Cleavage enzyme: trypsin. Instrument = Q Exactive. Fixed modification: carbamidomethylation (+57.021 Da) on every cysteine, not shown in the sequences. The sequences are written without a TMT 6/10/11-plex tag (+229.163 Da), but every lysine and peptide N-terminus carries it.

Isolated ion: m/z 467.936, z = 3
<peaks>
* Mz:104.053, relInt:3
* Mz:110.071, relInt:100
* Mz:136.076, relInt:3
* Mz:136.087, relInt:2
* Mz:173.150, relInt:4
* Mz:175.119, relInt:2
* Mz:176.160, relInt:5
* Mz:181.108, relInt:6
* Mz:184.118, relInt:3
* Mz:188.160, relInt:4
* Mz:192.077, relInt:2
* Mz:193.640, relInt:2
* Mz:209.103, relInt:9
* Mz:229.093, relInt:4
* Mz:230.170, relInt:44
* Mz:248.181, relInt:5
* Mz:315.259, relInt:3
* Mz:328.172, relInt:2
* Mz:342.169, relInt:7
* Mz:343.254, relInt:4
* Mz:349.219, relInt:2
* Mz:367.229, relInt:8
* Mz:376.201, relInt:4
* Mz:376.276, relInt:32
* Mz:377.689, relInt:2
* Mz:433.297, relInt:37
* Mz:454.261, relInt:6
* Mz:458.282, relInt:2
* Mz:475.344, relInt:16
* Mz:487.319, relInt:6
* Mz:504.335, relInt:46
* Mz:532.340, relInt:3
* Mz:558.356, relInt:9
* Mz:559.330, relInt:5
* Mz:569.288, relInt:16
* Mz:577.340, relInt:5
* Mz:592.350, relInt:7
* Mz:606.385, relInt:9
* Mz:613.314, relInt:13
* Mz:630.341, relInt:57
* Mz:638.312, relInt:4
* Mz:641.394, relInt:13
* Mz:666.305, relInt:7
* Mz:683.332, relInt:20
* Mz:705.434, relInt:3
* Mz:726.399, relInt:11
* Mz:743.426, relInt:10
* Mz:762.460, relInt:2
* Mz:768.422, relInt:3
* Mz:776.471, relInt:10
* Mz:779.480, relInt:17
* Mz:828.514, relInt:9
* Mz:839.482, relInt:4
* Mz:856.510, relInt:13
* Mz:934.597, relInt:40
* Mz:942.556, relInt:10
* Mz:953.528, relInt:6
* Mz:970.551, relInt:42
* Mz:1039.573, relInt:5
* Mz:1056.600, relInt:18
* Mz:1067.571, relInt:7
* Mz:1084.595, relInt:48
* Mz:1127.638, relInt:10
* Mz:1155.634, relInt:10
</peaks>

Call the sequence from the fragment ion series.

At charge 3+, a precursor m/z of 467.936 gives a neutral mass of 1400.786 Da.

y series read C-terminus first; origin at water plus a proton (19.018):
y1 376.276: +357.258 = K(+229.16)
y2 475.344: +99.068 = V
y3 606.385: +131.041 = M
Whole peptide (MH+) minus the last y ion: 795.41 = an open gap

b-ion ladder, read starting at the N-terminus, from a single proton (1.007):
b1 367.229: +366.222 = H with the terminal +229.16
b2 454.261: +87.032 = S
b3 569.288: +115.027 = D
b4 683.332: +114.044 = N

From b 683.332, y 606.385 and the neutral mass: 113.08 = L/I

The assignment is HSDNIMVK, and calculation gives its mass as 1400.785 Da. Note that the steps do not separate L from I.

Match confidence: very strong
Matched peaks: 104.053 (imm. M), 110.071 (imm. H), 184.118 (b1^2), 230.170 (tag ion), 342.169 (b4^2), 367.229 (b1), 376.276 (y1), 454.261 (b2), 475.344 (y2), 569.288 (b3), 606.385 (y3), 666.305 (b4-17), 683.332 (b4)